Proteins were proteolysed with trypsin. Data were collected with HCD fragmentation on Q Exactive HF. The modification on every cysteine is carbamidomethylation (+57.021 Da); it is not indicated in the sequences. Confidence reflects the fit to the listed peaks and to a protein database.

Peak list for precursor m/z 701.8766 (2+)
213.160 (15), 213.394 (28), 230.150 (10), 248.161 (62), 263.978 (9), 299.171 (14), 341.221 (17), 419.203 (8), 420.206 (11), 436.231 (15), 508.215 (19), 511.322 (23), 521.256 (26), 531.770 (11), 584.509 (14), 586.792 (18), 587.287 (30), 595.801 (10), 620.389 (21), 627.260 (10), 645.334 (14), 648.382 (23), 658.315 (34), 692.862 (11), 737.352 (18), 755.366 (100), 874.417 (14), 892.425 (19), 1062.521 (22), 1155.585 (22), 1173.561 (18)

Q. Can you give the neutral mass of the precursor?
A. The calculation (m/z − 1.00728) × 2 returns 1401.739 Da.

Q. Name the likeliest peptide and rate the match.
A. {"IVQK[+42.0106]HPHTGDTK": "almost certain, 99%"}

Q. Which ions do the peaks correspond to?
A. b2+ (213.16) | y2-H2O+ (230.15) | y2+ (248.16) | int. QK[+42.0106] (299.17) | b3+ (341.22) | y4+ (420.21) | int. QK[+42.0106]H (436.23) | int. PHTGD (508.22) | b4+ (511.32) | y5+ (521.26) | y9++ (531.77) | y10-H2O++ (586.79) | y10-NH3++ (587.29) | y10++ (595.80) | a5+ (620.39) | y11++ (645.33) | b5+ (648.38) | y6+ (658.32) | precursor-H2O++ (692.86) | y7-H2O+ (737.35) | y7+ (755.37) | y8-H2O+ (874.42) | y8+ (892.43) | y9+ (1062.52) | b10+ (1155.59) | y10-NH3+ (1173.56)

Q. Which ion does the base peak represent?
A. The peak at m/z 755.366 comes from y7+, that is, the last 7 residues (PHTGDTK), charge 1+.

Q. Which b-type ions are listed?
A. b2, b3, b4, b5 and b10.